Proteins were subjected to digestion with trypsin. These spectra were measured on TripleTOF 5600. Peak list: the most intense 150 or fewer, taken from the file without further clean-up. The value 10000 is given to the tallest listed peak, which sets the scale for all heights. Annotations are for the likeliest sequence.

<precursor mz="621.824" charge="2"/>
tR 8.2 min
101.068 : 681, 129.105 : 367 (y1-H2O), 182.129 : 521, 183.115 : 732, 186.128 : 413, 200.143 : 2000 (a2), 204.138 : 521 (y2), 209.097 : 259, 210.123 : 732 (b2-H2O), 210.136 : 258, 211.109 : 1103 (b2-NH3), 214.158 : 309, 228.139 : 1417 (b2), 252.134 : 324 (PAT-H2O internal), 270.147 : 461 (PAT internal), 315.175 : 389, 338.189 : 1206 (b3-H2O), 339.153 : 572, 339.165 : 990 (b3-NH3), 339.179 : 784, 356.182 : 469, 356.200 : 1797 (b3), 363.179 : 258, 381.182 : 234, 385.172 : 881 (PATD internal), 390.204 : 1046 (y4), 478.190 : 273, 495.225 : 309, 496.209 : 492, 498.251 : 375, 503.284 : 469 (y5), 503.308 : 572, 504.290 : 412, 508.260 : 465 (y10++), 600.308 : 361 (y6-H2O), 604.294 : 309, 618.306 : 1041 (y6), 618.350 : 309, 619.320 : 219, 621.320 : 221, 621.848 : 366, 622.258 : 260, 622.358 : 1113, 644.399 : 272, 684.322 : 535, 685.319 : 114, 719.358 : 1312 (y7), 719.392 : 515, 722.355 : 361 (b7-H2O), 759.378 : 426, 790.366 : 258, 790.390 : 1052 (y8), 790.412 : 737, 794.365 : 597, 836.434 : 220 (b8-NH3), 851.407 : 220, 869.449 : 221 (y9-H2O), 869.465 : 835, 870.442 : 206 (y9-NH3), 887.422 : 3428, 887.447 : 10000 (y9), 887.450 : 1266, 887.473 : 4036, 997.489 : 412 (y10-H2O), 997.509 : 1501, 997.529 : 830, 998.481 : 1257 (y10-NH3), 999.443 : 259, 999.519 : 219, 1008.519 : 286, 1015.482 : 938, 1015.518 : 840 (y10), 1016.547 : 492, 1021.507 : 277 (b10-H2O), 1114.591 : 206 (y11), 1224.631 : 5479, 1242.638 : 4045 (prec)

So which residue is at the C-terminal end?
Lysine, written K.

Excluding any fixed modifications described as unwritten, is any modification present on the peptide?
No, none.

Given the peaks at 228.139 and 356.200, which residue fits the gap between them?
They sit 128.061 apart, and that matches glutamine (Q) (residue mass 128.059).

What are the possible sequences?
QVQPATDLGEGK (very strong, 99%)